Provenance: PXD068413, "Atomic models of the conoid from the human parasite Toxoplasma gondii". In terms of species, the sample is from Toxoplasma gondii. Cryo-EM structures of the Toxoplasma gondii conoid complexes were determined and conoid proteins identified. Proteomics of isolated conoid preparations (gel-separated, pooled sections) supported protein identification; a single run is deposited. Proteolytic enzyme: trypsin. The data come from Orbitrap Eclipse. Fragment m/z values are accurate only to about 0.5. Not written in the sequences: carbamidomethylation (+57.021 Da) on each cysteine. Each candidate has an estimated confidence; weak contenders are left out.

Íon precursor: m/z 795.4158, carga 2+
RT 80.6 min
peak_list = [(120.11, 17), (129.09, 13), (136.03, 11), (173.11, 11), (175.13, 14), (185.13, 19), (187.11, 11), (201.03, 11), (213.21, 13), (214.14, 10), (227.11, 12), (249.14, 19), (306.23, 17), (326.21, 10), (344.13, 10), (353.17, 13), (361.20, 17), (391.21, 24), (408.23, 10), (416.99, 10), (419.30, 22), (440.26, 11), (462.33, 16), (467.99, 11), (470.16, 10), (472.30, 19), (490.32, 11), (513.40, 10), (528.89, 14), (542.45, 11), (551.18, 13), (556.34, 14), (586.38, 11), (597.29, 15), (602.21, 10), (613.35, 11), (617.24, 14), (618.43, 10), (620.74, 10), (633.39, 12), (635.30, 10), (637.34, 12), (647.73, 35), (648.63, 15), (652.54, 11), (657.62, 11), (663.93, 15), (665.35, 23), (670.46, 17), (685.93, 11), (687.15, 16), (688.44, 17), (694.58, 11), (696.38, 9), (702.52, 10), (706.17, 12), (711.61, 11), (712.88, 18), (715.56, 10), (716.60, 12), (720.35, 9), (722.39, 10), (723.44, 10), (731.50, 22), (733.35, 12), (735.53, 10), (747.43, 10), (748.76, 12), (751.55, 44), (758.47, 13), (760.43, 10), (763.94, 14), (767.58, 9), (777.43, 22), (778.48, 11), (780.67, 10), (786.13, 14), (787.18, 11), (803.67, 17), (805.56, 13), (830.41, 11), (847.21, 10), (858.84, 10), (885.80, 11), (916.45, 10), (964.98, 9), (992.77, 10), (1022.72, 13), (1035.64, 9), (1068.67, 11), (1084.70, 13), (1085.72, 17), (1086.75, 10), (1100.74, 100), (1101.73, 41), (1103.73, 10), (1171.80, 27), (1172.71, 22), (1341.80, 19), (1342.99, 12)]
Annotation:
175.13,y1+
803.67,y7+
1100.74,y10+
1171.80,y11+
586.38,y11++
1341.80,y13+
249.14,b2+
306.23,b3+
419.30,b4+
490.32,b5+
472.30,b5-H2O+
1068.67,b11-H2O+
462.33,a5+
1101.73,y10+ isotope
1172.71,y11+ isotope
1342.99,y13+ isotope
Proposed sequence: TM[+15.9949]GLAPSLADIESLR, 0.99
Mods: oxidation on M2
Chemical formula: C67H116N18O24S
Theoretical neutral mass: 1588.8131 Da
Species: Toxoplasma gondii
Order not shown by the fragments: T1-M2, P6-L8, A9-L14